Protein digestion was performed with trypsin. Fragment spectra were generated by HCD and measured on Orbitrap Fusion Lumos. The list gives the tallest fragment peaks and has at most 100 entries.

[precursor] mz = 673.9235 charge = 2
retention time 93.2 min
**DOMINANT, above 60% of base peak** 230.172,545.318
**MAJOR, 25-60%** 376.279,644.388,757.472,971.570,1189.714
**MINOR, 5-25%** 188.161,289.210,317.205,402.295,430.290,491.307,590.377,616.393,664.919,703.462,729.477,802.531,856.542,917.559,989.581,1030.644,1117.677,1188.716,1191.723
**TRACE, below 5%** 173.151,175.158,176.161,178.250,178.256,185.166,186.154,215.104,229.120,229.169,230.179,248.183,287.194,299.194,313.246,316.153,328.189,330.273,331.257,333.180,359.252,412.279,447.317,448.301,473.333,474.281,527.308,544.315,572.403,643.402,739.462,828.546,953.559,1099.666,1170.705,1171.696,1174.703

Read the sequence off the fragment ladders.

Neutral mass 1345.832 Da (precursor m/z 673.9235, 2+).

The y ladder begins at 19.018 (water plus a proton) and is read from the C-terminus:
y1 376.279: +357.261 = K(+229.16)
y2 491.307: +115.028 = D
y3 590.377: +99.070 = V
y4 703.462: +113.085 = L/I
y5 802.531: +99.069 = V
y6 917.559: +115.028 = D
y7 1030.644: +113.085 = L/I
The whole peptide (MH+) lies 316.20 above the last y ion, matching S with the terminal +229.16

Stepping through the b ions from the N-terminus, beginning from a proton (1.007):
b1 317.205: +316.198 = S with the terminal +229.16
b2 430.290: +113.085 = L/I
b3 545.318: +115.028 = D
b4 644.388: +99.070 = V
b5 757.472: +113.084 = L/I
b6 856.542: +99.070 = V
b7 971.570: +115.028 = D
From the final b ion to the full peptide (MH+, water subtracted): 357.26 = K(+229.16)

The peptide assignment is (tmt)-SLDVLVDK(tmt), for which the calculated mass is 1345.822 Da. The ladders do not distinguish L from I.

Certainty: near certain, 99%
Peak identities:
* 215.104 = DV internal
* 229.120 = LD internal
* 230.172 = whole tag
* 289.210 = a1
* 317.205 = b1
* 328.189 = LDV internal
* 359.252 = y1-NH3
* 376.279 = y1
* 402.295 = a2
* 412.279 = b2-H2O
* 430.290 = b2
* 474.281 = y2-NH3
* 491.307 = y2
* 527.308 = b3-H2O
* 545.318 = b3
* 590.377 = y3
* 616.393 = a4
* 644.388 = b4
* 664.919 = prec-H2O++
* 703.462 = y4
* 729.477 = a5
* 739.462 = b5-H2O
* 757.472 = b5
* 802.531 = y5
* 828.546 = a6
* 856.542 = b6
* 917.559 = y6
* 953.559 = b7-H2O
* 971.570 = b7
* 1030.644 = y7